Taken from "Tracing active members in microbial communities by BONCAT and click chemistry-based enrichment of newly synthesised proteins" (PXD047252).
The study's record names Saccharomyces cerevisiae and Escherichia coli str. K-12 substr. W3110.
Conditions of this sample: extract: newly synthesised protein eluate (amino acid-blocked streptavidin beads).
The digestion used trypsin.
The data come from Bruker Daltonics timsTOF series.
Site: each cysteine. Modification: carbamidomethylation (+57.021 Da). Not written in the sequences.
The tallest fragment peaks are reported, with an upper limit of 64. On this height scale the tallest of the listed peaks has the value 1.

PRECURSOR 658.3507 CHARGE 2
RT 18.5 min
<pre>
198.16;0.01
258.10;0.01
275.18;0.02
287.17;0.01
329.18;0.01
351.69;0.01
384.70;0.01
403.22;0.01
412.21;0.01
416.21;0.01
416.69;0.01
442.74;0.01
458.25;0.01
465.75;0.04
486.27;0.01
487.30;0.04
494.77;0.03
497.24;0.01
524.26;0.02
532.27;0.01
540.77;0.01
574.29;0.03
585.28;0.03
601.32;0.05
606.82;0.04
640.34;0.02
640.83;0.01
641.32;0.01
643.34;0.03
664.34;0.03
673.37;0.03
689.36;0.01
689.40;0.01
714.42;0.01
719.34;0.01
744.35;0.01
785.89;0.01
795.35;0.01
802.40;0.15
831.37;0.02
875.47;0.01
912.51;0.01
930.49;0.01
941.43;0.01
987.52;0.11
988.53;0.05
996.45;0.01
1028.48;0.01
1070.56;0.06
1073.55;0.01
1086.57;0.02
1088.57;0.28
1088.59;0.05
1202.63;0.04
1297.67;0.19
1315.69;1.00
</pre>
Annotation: {"487.30": "y5", "673.37": "y7 +AD", "802.40": "y8 +E", "930.49": "y9 +K", "465.75": "y9++", "987.52": "y10 +G", "1088.57": "y11 +T", "601.32": "y12++ +L", "329.18": "b3 +NLT", "643.34": "b6 +GKE", "1070.56": "y11-H2O", "1315.69": "precursor", "287.17": "internal-TGK", "416.21": "internal-TGKE"}
Plausible peptides:
1. NLTGKEADAALGR, probability 99%
Calculated mass: 1314.6892 Da
Error: -1.8 ppm
Explained intensity: 67%
Bond coverage: 7 of 12